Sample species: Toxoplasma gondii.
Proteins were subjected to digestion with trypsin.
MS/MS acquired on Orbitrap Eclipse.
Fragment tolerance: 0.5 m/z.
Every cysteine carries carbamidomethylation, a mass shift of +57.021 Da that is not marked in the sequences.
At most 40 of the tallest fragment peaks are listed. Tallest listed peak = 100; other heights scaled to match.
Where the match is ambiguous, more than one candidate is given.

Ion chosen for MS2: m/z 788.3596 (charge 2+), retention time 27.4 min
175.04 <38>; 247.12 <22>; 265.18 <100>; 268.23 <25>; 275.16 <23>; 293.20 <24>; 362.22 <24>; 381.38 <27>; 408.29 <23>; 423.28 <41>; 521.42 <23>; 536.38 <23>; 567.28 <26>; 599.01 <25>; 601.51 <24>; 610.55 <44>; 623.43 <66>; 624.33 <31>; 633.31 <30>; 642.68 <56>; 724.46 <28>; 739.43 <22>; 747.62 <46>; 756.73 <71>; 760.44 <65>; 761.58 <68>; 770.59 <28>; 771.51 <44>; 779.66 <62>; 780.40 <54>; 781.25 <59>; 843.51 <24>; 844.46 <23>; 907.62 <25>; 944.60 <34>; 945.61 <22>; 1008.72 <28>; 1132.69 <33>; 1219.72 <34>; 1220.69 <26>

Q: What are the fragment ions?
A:
ion	m/z
y(1)	175.04
a(2)	265.18
b(2)-H2O	275.16
b(2)	293.20
b(3)-H2O	362.22
y(3)	423.28
y(4)	536.38
y(10)²⁺	599.01
y(5)	623.43
y(5) M+1	624.33
y(11)-H2O²⁺	633.31
y(11)²⁺	642.68
y(6)	760.44
precursor-H2O²⁺	779.66
y(7)	907.62
y(8)	1008.72

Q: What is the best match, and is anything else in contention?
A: EYSSTTM(ox)HSIFTR
Reliability: 99%
Close rivals: none

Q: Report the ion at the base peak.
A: At m/z 265.18: a(2), corresponding to the first 2 residues (EY), charge 1+, minus CO.

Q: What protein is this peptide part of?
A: Uncharacterized protein (TGME49_253600, S8FDP2), residues 305 to 317.

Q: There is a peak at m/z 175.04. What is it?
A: m/z: 175.04 | Ion: y(1) | Description: the last residue (R), charge 1+